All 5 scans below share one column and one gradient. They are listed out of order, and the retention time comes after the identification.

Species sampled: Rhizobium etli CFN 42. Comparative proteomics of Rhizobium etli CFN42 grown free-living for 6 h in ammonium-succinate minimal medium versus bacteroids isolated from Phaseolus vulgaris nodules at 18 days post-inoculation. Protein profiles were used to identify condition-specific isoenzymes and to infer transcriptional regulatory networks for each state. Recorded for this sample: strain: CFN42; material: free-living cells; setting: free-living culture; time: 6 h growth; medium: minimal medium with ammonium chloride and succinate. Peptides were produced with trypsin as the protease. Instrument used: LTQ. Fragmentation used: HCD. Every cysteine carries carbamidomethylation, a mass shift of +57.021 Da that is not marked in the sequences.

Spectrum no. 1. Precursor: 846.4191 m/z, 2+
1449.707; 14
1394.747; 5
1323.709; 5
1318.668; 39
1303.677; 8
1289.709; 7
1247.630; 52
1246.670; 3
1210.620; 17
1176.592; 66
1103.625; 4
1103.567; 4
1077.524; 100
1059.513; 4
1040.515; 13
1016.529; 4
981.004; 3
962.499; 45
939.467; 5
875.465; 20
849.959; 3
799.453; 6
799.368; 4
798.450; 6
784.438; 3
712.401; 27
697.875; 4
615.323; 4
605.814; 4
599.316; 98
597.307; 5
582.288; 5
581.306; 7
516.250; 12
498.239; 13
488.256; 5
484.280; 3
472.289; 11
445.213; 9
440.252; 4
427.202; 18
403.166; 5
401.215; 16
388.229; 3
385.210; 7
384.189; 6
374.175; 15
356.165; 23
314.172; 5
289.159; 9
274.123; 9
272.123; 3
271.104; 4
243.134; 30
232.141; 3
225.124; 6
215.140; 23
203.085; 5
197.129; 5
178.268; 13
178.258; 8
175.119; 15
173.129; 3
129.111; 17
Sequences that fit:
- ELMAAVDSYIPTPER (confidence 0.99)
Explained peaks: 175.12 = y1, 203.09 = int MA, 215.14 = a2, 225.12 = b2-H2O, 243.13 = b2, 274.12 = int MAA, 356.17 = b3-H2O, 374.18 = b3, 384.19 = y3-NH3, 401.22 = y3, 427.20 = b4-H2O, 445.21 = b4, 488.26 = a5, 498.24 = b5-H2O, 516.25 = b5, 581.31 = y5-H2O, 582.29 = y5-NH3, 597.31 = b6-H2O, 599.32 = y5, 615.32 = b6, 712.40 = y6, 799.37 = b8-H2O, 875.47 = y7, 962.50 = y8, 1059.51 = y9-H2O, 1077.52 = y9, 1176.59 = y10, 1247.63 = y11, 1318.67 = y12, 1449.71 = y13
Elution time: 147.9 minutes

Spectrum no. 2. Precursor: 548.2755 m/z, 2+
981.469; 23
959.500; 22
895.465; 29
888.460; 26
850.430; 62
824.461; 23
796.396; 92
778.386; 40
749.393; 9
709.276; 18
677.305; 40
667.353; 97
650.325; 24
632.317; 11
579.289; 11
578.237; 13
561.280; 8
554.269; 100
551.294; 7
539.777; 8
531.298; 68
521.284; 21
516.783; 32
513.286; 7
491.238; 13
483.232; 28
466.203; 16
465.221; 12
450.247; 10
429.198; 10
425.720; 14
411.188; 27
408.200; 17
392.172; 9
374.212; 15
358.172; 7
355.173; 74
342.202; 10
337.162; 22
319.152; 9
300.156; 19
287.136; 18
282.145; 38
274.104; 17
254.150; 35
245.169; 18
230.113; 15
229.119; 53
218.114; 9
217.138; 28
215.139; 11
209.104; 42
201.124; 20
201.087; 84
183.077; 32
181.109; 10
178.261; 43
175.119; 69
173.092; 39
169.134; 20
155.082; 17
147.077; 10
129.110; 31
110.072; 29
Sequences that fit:
- EAVELAQHAQ (confidence 0.99)
Explained peaks: 110.07 = imm(H), 147.08 = y1, 173.09 = a2, 181.11 = int HA-CO, 183.08 = b2-H2O, 201.09 = b2, 201.12 = int VE-CO, 209.10 = int HA, 218.11 = y2, 229.12 = int VE, 282.15 = b3-H2O, 300.16 = b3, 337.16 = y3-H2O, 342.20 = int VEL, 355.17 = y3, 408.20 = int AQHA, 411.19 = b4-H2O, 429.20 = b4, 450.25 = int LAQH, 465.22 = y4-H2O, 466.20 = y4-NH3, 483.23 = y4, 554.27 = y5, 650.33 = y6-NH3, 667.35 = y6, 778.39 = y7-H2O, 796.40 = y7, 895.47 = y8
Elution time: 47.3 minutes

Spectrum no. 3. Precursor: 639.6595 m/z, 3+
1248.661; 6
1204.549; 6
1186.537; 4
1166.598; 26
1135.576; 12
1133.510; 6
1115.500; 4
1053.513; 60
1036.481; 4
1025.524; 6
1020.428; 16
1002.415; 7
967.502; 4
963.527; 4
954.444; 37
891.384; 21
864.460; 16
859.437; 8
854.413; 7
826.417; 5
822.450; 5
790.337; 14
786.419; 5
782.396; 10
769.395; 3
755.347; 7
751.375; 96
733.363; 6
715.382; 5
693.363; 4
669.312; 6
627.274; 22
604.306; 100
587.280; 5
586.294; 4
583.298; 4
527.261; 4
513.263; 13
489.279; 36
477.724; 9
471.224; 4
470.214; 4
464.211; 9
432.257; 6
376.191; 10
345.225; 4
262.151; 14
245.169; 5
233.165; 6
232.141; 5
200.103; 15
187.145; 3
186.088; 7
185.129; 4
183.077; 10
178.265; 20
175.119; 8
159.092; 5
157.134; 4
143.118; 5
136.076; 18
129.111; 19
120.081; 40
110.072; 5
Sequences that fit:
- AQNFAHLGDVLFN(+0.98)GSIGR (confidence 0.99)
Explained peaks: 110.07 = imm(H), 120.08 = imm(F), 175.12 = y1, 183.08 = b2-NH3, 200.10 = b2, 232.14 = y2, 345.23 = y3, 376.19 = y7++, 432.26 = y4, 470.21 = int NFAH, 477.72 = b9++, 489.28 = y5, 527.26 = b10++, 586.29 = y6-H2O, 587.28 = y6-NH3, 604.31 = y6, 669.31 = b6, 693.36 = y13++, 733.36 = y7-H2O, 751.38 = y7, 782.40 = b7, 859.44 = y16++, 864.46 = y8, 954.44 = b9, 963.53 = y9, 1025.52 = a10, 1036.48 = b10-NH3, 1053.51 = b10, 1135.58 = y11, 1166.60 = b11, 1248.66 = y12
Elution time: 145.8 minutes

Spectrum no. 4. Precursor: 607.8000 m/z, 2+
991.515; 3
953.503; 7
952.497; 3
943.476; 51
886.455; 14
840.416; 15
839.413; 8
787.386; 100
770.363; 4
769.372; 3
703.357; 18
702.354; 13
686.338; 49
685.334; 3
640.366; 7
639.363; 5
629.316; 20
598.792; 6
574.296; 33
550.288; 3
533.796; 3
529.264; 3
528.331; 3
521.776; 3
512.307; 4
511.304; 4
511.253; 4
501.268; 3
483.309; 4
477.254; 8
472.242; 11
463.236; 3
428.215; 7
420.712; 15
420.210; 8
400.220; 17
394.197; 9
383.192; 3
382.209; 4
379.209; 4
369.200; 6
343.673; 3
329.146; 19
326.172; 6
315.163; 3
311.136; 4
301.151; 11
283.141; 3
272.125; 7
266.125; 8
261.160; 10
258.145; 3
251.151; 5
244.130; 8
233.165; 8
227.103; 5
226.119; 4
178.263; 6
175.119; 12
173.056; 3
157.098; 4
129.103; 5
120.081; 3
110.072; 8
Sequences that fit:
- N(+0.98)GVGVTGPYGHR (confidence 0.99)
Explained peaks: 110.07 = imm(H), 129.10 = int GV-CO, 157.10 = int GV, 173.06 = b2, 175.12 = y1, 244.13 = a3, 258.15 = int GVT, 272.13 = b3, 301.15 = a4, 311.14 = b4-H2O, 329.15 = b4, 343.67 = y6++, 369.20 = y3, 394.20 = y7++, 400.22 = a5, 428.22 = b5, 463.24 = y9-H2O++, 472.24 = y9++, 501.27 = a6, 511.25 = b6-H2O, 521.78 = y10++, 529.26 = b6, 550.29 = y11++, 598.79 = precursor-H2O++, 629.32 = y5, 686.34 = y6, 769.37 = y7-H2O, 770.36 = y7-NH3, 787.39 = y7, 886.46 = y8, 943.48 = y9
Elution time: 55.4 minutes

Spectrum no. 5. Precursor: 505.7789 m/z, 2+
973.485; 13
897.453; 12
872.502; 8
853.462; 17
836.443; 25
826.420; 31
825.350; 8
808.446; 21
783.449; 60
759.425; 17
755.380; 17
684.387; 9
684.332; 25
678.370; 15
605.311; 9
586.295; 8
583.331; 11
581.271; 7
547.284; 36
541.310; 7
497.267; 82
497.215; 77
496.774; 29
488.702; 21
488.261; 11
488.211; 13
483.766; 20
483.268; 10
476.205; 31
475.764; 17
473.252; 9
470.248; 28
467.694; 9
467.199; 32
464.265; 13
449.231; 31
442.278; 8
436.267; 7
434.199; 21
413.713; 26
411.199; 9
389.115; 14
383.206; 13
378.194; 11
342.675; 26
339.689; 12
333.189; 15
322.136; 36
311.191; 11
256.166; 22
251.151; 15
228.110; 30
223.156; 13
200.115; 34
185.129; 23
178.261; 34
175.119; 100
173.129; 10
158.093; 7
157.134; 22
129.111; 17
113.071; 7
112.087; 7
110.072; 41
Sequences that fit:
- IAAAHLSGDR (confidence 0.90)
Explained peaks: 110.07 = imm(H), 112.09 = imm(R-NH3), 157.13 = a2, 158.09 = y1-NH3, 175.12 = y1, 185.13 = b2, 223.16 = int HL-CO, 251.15 = int HL, 256.17 = b3, 342.68 = y6++, 378.19 = y7++, 413.71 = y8++, 434.20 = y4, 436.27 = a5, 449.23 = y9++, 464.27 = b5, 547.28 = y5, 755.38 = y7, 826.42 = y8, 897.45 = y9
Elution time: 33.6 minutes